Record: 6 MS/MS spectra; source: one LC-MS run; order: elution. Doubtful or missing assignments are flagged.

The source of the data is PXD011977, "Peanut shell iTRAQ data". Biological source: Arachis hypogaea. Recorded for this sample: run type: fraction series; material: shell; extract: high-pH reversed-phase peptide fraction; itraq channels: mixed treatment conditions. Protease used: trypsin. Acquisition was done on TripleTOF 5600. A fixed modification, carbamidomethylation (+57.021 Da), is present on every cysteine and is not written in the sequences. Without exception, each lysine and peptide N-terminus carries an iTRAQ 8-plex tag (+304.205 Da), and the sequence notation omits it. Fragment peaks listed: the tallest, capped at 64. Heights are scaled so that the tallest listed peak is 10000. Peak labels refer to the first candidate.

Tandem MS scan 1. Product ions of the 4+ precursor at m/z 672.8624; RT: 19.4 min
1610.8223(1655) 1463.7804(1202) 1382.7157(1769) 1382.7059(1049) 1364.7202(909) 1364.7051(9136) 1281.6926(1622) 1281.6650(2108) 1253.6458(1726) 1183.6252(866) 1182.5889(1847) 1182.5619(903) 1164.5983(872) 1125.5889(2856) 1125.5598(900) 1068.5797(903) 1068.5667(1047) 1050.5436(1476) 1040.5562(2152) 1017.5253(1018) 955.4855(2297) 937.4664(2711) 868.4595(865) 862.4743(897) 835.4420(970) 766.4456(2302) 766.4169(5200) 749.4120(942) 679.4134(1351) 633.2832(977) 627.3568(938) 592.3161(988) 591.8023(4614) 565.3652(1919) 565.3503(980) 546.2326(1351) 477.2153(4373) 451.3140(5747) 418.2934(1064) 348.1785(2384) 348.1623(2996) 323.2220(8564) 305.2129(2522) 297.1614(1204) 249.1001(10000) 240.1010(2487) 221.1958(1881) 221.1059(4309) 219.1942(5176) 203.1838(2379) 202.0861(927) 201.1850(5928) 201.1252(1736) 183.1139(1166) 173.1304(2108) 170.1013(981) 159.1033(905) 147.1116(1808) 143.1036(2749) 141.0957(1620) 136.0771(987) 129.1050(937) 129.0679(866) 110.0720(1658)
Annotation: none made
Call: no confident match

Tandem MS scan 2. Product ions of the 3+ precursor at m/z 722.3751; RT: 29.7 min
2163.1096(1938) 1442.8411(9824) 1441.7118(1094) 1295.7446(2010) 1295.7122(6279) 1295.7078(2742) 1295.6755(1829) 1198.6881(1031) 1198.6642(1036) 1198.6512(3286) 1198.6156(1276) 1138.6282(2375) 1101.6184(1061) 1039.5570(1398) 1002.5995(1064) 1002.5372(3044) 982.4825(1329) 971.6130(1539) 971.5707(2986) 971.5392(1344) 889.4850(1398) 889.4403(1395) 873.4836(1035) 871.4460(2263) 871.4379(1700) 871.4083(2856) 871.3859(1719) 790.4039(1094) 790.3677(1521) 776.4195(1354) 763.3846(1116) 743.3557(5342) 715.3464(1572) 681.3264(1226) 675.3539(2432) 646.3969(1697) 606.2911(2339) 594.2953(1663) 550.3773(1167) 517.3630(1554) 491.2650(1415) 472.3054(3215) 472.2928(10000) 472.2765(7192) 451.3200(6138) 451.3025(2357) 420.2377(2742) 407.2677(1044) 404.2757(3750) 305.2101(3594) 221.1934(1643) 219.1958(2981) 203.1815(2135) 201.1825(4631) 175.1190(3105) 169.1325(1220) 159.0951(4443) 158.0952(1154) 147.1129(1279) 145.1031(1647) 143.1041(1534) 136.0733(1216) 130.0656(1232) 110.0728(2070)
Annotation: none made
Call: no reliable match

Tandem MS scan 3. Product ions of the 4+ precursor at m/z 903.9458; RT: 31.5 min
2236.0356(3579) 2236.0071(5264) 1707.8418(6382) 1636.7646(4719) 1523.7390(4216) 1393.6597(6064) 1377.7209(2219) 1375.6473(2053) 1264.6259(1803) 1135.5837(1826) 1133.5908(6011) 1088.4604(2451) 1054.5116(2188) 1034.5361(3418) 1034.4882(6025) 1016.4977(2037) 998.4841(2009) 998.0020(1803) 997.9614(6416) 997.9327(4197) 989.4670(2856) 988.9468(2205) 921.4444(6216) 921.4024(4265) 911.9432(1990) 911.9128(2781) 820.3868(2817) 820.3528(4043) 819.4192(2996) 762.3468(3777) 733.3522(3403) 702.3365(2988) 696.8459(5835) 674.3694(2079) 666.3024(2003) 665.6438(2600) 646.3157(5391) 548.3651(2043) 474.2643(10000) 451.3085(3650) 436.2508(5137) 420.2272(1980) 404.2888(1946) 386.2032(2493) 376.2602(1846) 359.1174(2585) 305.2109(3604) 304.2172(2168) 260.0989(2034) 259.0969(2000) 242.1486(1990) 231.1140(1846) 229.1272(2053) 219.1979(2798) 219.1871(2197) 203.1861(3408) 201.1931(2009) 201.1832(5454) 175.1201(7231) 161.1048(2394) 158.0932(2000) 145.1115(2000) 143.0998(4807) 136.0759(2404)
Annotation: 175.1201 y1, 474.2643 y4, 646.3157 y6, 733.3522 y7, 820.3868 y8, 921.4444 y9, 1034.5361 y10, 1133.5908 y11, 1264.6259 y12, 1377.7209 y13, 436.2508 b1, 696.8459 b10++, 1523.7390 b11, 762.3468 b11++, 1707.8418 b13, 158.0932 y1-NH3, 386.2032 y3-NH3, 229.1272 y4-NH3++, 1016.4977 y10-H2O, 1375.6473 b10-NH3, 988.9468 b16-NH3++, 674.3694 a3
Call: MHEGRPHAGDMIANGDIQLMVITSSGDALDR at M+1
Reliability: strong
Competing matches: -
Mods: only the fixed ones | Chemical formula: C143[13C]7H247N46[15N]O50S3 | Calculated monoisotopic mass: 3610.7597 Da

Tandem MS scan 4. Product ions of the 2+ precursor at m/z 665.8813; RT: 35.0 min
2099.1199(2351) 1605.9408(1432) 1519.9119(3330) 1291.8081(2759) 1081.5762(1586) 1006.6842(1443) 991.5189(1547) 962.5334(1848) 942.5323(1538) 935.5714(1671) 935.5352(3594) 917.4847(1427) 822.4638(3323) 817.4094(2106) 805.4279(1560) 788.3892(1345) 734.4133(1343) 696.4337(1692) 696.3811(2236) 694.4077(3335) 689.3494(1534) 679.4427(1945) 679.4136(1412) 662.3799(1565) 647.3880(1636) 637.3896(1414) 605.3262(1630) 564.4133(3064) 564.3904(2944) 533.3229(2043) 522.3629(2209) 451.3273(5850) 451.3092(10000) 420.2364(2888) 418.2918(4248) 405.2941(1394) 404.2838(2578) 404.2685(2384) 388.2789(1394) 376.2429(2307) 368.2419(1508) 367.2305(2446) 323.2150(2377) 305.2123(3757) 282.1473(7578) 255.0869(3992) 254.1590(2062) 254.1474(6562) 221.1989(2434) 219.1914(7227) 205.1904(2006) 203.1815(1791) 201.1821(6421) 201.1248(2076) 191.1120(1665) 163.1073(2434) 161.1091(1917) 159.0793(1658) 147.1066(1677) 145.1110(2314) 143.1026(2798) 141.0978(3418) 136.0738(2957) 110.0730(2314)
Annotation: none made
Call: none found

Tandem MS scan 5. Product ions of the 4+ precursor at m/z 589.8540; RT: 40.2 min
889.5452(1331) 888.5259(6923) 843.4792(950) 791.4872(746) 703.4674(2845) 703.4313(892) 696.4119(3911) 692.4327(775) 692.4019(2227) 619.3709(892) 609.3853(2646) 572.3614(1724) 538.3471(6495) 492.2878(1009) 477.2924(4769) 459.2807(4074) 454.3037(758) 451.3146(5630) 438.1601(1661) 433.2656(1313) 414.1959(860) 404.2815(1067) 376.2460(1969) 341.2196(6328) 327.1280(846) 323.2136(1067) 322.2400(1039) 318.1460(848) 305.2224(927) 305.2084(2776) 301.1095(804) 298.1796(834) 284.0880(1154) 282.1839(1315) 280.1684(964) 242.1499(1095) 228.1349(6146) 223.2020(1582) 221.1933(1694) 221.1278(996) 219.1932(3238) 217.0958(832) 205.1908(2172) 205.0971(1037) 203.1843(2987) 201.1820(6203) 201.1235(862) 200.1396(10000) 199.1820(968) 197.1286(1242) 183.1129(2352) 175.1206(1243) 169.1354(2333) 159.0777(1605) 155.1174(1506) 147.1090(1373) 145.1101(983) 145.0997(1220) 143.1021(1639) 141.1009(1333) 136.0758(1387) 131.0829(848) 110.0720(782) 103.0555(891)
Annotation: 451.3146 y1, 791.4872 y10++, 404.2815 b1, 888.5259 b5, 305.2084 tag ion
Call: VEELIKAVAESGAK
Reliability: very weak
Competing matches: -

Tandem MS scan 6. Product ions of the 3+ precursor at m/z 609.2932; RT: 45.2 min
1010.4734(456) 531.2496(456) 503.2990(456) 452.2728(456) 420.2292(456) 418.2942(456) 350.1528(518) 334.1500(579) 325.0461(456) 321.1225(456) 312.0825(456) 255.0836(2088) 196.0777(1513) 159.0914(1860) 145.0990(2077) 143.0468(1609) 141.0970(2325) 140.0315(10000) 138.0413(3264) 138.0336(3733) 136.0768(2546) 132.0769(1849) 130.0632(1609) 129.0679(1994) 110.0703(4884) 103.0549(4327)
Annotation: none made
Call: unknown